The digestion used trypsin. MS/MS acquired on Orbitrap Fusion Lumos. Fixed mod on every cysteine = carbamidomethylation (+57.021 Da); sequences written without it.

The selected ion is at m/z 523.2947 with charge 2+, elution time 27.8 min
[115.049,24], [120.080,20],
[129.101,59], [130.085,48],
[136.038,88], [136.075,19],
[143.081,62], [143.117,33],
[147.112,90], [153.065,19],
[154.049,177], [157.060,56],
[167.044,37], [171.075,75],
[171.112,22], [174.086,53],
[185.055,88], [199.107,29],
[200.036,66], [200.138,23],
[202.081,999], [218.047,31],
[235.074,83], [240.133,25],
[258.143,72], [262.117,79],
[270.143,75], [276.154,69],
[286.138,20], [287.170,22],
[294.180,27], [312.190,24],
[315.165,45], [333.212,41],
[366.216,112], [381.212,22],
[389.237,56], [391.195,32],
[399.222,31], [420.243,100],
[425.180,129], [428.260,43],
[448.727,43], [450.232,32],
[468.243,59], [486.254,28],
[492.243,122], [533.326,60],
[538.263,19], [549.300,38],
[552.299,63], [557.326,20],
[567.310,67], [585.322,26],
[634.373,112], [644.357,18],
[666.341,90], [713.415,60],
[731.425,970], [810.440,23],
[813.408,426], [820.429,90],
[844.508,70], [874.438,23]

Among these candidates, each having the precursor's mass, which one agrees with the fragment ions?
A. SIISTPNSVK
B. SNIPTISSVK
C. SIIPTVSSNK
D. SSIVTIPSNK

B; SNIPTISSVK. Matched b and y ions per candidate: 2 for A, 10 for B, 1 for C and 1 for D.

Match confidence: 99%
Interpreted peaks: 147.112 -> y1; 333.212 -> y3; 420.243 -> y4; 533.326 -> y5; 634.373 -> y6; 731.425 -> y7; 366.216 -> y7(2+); 844.508 -> y8; 202.081 -> b2; 315.165 -> b3; 129.101 -> y1-H2O; 130.085 -> y1-NH3; 713.415 -> y7-H2O; 185.055 -> b2-NH3; 174.086 -> a2; 287.170 -> a3; 171.112 -> internal-PT-CO; 199.107 -> internal-PT; 294.180 -> internal-IPT-H2O; 312.190 -> internal-IPT; 399.222 -> internal-PTIS; 486.254 -> internal-PTISS; 585.322 -> internal-PTISSV